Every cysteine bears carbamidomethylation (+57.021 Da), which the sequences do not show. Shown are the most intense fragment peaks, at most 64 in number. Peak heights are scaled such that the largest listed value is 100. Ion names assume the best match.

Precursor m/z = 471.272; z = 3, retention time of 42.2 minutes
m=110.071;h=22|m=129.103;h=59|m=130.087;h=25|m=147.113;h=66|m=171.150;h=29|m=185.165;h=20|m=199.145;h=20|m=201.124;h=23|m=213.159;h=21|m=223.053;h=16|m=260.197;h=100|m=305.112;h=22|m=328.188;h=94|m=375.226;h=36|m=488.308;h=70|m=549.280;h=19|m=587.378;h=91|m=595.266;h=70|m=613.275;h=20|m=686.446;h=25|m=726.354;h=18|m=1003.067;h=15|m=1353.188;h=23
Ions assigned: {"y2+": 260.20, "int VLD": 328.19, "y5+": 587.38, "y4+": 488.31, "b6-H2O+": 595.27, "y1+": 147.11, "y1-H2O+": 129.10, "y3+": 375.23, "int VV-CO": 171.15, "y1-NH3+": 130.09, "y6+": 686.45, "H immonium": 110.07, "int IV": 213.16, "b6+": 613.28, "int VV": 199.15, "int IV-CO": 185.17, "b6-CH4SO+": 549.28}
Putative IDs:
1. M[Oxidation]GHLGTIVVLDIK | 99%
Molecular formula: C63H110N16O18S
Monoisotopic mass: 1410.7905 Da
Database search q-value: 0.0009
Taxon: Sordaria macrospora

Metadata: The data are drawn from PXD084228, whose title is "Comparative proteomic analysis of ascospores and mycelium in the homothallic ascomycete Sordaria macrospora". Species of origin: Sordaria macrospora. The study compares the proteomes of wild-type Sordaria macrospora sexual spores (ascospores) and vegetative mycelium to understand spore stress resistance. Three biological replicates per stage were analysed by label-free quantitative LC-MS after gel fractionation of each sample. Sample conditions: genotype: wild type; medium: SWG medium. Proteins were subjected to digestion with trypsin. Fragmentation by HCD; spectra measured on Q Exactive HF.